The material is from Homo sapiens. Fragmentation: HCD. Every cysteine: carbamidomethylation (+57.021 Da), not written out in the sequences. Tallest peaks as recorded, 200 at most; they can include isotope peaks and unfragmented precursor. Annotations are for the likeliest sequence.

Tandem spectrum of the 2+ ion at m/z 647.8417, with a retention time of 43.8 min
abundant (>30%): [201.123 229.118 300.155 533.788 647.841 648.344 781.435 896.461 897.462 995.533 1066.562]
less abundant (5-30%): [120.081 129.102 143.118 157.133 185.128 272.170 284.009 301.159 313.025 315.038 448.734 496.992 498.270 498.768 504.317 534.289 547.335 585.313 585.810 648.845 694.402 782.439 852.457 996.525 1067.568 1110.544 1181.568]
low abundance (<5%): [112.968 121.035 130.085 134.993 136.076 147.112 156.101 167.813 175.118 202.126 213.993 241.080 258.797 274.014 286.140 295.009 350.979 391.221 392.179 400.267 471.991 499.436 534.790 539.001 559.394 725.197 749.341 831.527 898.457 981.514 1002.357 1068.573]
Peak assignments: 120.081 immonium F, 157.133 IA-CO internal, 175.118 y1, 185.128 IA internal, 201.123 a2, 202.126 a2 iso1, 229.118 b2, 272.170 y2, 286.140 AVD internal, 300.155 b3, 301.159 b3 iso1, 391.221 y6++, 400.267 y3, 448.734 y7++, 498.270 y8++, 533.788 y9++, 534.289 y9++ iso1, 534.790 y9++ iso2, 547.335 y4, 647.841 prec++, 648.344 prec++ iso1, 648.845 prec++ iso2, 694.402 y5, 781.435 y6, 782.439 y6 iso1, 896.461 y7, 897.462 y7 iso1, 898.457 y7 iso2, 995.533 y8, 1066.562 y9, 1067.568 y9 iso1, 1068.573 y9 iso2
Possible peptides: {"DIAVDSFFKPR": 0.99}
Theoretical neutral mass: 1293.6717 Da
Explained intensity: 76%
Bonds covered: 9 of 10
Neutral mass: 1293.669 Da
Order not fixed by the main ion series: D1-I2